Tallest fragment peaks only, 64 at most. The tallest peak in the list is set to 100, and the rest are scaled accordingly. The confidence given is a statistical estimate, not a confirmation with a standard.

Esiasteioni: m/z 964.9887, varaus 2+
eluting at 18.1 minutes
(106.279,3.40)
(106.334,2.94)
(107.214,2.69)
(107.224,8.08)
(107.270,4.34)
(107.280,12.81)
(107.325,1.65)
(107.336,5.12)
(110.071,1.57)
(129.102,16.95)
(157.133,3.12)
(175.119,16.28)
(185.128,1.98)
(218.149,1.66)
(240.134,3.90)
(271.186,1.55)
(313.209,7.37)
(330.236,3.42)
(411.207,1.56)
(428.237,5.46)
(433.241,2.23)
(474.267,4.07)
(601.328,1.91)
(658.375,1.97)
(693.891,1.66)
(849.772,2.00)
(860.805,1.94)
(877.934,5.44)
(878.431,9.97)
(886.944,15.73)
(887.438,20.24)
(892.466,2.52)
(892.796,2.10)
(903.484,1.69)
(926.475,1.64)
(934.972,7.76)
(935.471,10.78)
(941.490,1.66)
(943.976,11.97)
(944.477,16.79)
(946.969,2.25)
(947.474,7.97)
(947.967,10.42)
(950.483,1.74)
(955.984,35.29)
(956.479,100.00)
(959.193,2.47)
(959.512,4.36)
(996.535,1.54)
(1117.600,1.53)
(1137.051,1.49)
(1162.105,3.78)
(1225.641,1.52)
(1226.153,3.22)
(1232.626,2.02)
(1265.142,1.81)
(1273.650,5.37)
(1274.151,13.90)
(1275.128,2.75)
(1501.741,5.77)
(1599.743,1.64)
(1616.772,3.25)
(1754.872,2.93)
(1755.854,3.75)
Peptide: RRDWSGVNAQGVEVAER
Confidence in the match: fairly high
Modified residues: none | Elemental formula: C80H129N29O27 | Intensity explained: 53% | Bond coverage: 5 of 16 | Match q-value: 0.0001 | Protein: Histidinol dehydrogenase (Amuc_1714, B2UMH6) | Protein positions: 102-118 | Species: Akkermansia muciniphila
Marked peaks: p-NH3++ = 956.479, p-H2O++ = 955.984, y16++ isotope = 887.438, y1 = 175.119, y16++ = 886.944, y16-NH3++ = 878.431, b2 = 313.209, y14 = 1501.741, b3 = 428.237, b16++ = 877.934, y4 = 474.267, y16-NH3 = 1755.854, y15 = 1616.772, b16 = 1754.872, y15-NH3 = 1599.743, b3-NH3 = 411.207

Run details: The biological source of the sample is Akkermansia muciniphila ATCC BAA-835. Recorded for this sample: strain: MucT (ATCC BAA-835); material: cells; medium: basal medium; treatment: vehicle control; time: 21 h. Proteins were cut into peptides with trypsin. The instrument was Orbitrap Exploris 480, and the fragmentation method was HCD.